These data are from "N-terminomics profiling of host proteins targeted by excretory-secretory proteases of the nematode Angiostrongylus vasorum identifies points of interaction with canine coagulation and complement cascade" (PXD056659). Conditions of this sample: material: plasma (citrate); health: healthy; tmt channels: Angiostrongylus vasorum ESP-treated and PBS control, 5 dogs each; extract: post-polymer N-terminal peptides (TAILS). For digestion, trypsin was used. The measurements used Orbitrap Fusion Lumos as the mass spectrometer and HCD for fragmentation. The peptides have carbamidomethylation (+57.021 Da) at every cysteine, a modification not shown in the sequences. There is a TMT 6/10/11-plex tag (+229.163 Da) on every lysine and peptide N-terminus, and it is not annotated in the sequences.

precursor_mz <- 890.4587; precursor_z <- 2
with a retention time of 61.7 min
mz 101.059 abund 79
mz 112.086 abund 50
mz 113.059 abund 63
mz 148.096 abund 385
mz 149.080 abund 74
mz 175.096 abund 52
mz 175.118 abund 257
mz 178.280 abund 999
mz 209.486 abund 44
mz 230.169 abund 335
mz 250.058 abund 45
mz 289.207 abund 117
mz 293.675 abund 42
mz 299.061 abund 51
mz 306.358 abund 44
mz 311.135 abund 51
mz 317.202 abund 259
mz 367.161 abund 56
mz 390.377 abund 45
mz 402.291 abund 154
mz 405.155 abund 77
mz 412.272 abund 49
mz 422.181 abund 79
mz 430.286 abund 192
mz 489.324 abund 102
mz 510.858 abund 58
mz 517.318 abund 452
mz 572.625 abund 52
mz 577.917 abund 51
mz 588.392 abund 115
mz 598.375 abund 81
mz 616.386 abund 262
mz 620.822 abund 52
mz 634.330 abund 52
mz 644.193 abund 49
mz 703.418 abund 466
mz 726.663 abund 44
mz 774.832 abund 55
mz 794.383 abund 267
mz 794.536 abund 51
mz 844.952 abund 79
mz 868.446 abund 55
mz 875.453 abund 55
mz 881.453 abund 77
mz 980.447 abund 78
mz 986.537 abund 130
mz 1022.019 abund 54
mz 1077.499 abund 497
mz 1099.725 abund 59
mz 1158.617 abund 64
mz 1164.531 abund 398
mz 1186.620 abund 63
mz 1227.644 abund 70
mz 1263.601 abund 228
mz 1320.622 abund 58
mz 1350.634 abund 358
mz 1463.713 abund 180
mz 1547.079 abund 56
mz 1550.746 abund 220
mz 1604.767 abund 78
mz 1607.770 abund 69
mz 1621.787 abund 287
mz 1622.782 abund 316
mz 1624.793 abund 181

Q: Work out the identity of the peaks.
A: 175.118 -> y1 | 422.181 -> y3 | 794.383 -> y7 | 980.447 -> y9 | 1077.499 -> y10 | 1164.531 -> y11 | 1263.601 -> y12 | 1350.634 -> y13 | 1463.713 -> y14 | 317.202 -> b1 | 430.286 -> b2 | 517.318 -> b3 | 616.386 -> b4 | 703.418 -> b5 | 986.537 -> b8 | 1158.617 -> b10 | 405.155 -> y3-NH3 | 412.272 -> b2-H2O | 598.375 -> b4-H2O | 1227.644 -> b11-H2O | 289.207 -> a1 | 402.291 -> a2 | 489.324 -> a3 | 588.392 -> a4 | 881.453 -> parent-H2O++ | 112.086 -> Imm-R-NH3 | 230.169 -> intact tag

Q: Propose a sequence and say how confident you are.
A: SLSVSPGETASISCR (99%)

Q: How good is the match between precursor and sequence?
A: Calc. m/z 890.4591, error -0.4 ppm.

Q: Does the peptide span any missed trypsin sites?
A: There are none.